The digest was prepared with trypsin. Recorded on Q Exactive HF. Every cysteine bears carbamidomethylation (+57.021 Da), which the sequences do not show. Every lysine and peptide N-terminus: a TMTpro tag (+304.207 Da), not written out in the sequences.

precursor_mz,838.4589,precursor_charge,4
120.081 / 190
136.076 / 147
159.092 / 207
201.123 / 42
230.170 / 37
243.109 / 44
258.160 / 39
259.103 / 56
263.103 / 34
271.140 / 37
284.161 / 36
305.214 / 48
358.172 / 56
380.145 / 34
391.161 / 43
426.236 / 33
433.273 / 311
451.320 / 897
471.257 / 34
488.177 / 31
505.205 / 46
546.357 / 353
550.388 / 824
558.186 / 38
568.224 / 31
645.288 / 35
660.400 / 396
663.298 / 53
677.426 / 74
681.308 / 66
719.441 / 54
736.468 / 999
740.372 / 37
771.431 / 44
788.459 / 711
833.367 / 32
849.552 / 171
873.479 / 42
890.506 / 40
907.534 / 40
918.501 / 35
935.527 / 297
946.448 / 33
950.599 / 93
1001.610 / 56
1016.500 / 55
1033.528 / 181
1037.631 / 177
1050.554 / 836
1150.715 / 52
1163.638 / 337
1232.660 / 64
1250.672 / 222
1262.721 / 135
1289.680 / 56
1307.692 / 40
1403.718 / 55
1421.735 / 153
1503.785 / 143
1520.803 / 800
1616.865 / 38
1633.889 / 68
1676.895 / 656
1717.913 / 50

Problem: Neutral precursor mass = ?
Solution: 3349.806 Da; that is (m/z − 1.00728) times 4.

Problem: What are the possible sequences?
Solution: QINQFDLSGNVITSSEYLSTLWVK
Posterior probability: 99%
Other contenders: none

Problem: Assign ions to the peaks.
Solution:
- 736.47: y3
- 451.32: y1
- 1050.55: b6
- 550.39: y2
- 1520.80: b11
- 788.46: b4
- 660.40: b3
- 546.36: b2
- 1163.64: b7
- 433.27: b1
- 935.53: b5
- 1250.67: b8
- 159.09: immonium W
- 120.08: immonium F
- 1033.53: b6-NH3
- 1037.63: y6
- 849.55: y4
- 1421.74: b10
- 136.08: immonium Y
- 1503.79: b11-NH3
- 950.60: y5
- 1633.89: b12
- 1232.66: b8-H2O
- 358.17: internal SGNV
- 1289.68: b9-H2O
- 259.10: internal SGN
- 1403.72: b10-H2O
- 719.44: y3-NH3
- 1150.72: y7
- 305.21: intact tag
- 505.21: internal NQFD
- 771.43: b4-NH3
- 243.11: internal NQ
- 391.16: internal QFD
- 201.12: internal LS
- 907.53: a5
- 1307.69: b9
- 271.14: internal GNV
- 918.50: b5-NH3
- 380.15: internal SEY
- 263.10: internal FD

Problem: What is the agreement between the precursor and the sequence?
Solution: The calculated value is m/z 838.4587, and the resulting error is +0.3 ppm.

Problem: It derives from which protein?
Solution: Nodal modulator 1 (Nomo1, D3ZSA9), residues 1045 to 1068.

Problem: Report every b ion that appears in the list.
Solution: b1, b2, b3, b4, b5, b6, b7, b8, b9, b10, b11 and b12.